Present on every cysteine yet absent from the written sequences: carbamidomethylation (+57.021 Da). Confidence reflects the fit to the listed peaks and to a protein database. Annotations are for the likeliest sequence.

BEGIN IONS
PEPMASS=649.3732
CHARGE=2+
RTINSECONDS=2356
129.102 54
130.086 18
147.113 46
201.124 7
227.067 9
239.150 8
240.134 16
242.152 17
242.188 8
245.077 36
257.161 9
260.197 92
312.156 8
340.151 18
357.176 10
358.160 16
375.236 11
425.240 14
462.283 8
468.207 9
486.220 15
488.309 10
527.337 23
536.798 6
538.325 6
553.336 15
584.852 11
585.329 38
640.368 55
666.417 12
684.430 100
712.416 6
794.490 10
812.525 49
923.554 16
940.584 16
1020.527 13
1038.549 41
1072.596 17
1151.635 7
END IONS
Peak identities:
147.11 → y1
260.20 → y2
488.31 → y4
684.43 → y6
812.53 → y7
940.58 → y8
527.34 → y9 2+
584.85 → y10 2+
245.08 → b2
358.16 → b3
486.22 → b4
1038.55 → b9
1151.64 → b10
129.10 → y1-H2O
130.09 → y1-NH3
242.19 → y2-H2O
666.42 → y6-H2O
923.55 → y8-NH3
462.28 → y8-NH3 2+
227.07 → b2-H2O
340.15 → b3-H2O
468.21 → b4-H2O
640.37 → precursor-H2O 2+
242.15 → LQ internal
257.16 → QK internal
357.18 → DLQ internal
425.24 → PVLD internal
538.33 → PVLDL internal
Assignment: EDLQKPVLDLK
Est. probability: 0.99
Mods: none
Elemental formula: C58H100N14O19
Monoisotopic mass: 1296.7289 Da
Explained intensity: 82%
Source protein: Titin (Ttn, A2ASS6)
Protein positions: 19985-19995
Organism: Mus musculus
Measured neutral mass: 1296.732 Da
Order not shown by the fragments: P6-V7, L8-D9

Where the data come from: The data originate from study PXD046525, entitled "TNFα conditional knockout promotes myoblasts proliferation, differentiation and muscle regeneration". The biological material was derived from Mus musculus. Experimental condition: material: primary myoblasts; genotype: floxed control (Tnf flox); time: 2 days differentiation; extract: nuclear protein fraction. For digestion, trypsin was used. The mass spectrometer used was Orbitrap Exploris 480, with HCD as the fragmentation method.